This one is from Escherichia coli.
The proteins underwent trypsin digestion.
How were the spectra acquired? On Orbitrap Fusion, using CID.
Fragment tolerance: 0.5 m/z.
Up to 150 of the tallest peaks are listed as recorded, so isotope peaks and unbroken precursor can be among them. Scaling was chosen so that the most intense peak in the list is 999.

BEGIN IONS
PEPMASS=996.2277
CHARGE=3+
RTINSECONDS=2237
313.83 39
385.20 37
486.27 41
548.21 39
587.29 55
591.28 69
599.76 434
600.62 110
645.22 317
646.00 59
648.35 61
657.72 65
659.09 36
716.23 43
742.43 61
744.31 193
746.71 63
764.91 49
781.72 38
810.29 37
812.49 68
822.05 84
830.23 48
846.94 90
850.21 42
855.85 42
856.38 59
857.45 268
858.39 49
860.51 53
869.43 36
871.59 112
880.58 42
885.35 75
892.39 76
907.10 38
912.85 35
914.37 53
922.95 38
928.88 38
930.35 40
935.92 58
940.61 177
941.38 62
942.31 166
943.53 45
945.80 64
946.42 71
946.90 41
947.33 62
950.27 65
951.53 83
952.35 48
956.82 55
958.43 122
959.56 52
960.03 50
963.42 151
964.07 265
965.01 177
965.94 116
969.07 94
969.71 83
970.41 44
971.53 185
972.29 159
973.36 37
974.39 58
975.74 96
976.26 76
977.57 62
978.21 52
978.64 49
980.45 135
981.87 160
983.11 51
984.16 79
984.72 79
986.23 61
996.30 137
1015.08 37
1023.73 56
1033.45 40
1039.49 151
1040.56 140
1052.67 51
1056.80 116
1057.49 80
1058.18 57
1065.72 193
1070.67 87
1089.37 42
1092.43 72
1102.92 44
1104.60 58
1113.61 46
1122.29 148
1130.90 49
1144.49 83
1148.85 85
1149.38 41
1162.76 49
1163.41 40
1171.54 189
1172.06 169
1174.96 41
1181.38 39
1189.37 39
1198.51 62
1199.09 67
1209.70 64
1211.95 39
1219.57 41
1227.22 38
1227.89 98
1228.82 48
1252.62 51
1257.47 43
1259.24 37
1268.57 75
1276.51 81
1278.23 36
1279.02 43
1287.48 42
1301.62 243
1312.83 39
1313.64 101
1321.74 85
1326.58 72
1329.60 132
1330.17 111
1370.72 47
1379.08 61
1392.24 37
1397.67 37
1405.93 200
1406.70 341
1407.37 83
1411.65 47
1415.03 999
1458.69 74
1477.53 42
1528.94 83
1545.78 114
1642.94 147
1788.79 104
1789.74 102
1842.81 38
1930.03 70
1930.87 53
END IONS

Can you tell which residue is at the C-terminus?
It is arginine (R).

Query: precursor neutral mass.
That works out to 2985.661 Da: (m/z − 1.00728) × 3.

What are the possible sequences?
(tmt)-VNSDVLTVSTVNSQDQVTQK(tmt)PLR (prob. 0.99)

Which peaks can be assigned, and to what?
599.76 (y8²⁺) | 1406.70 (b22²⁺) | 645.22 (b4) | 857.45 (b6) | 1301.62 (b20²⁺) | 1065.72 (y17²⁺) | 744.31 (b5) | 1171.54 (y19²⁺) | 971.53 (y6) | 1039.49 (b8-H2O) | 1122.29 (y18²⁺) | 1642.94 (y12) | 1329.60 (y22²⁺) | 958.43 (b7) | 1545.78 (b13) | 871.59 (y13²⁺) | 1788.79 (b15) | 1789.74 (b15 iso1) | 1313.64 (y9) | 1070.67 (y7) | 822.05 (y12²⁺) | 1144.49 (b9) | 1057.49 (b8) | 1458.69 (b12) | 1930.03 (y15) | 742.43 (y4) | 1930.87 (y15 iso1) | 959.56 (b7 iso1) | 858.39 (b6 iso1) | 1015.08 (y16²⁺) | 385.20 (y3)

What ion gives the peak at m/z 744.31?
mz=744.31; ion=b5; description=the first 5 residues (VNSDV), charge 1+

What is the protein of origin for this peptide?
DNA-binding protein Fis (fis, P0A6R5), residues 6 to 28.

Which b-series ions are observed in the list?
b4, b5, b6, b7, b8, b9, b12, b13, b15, b20 and b22.

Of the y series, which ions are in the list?
y3, y4, y6, y7, y8, y9, y12, y13, y15, y16, y17, y18, y19 and y22.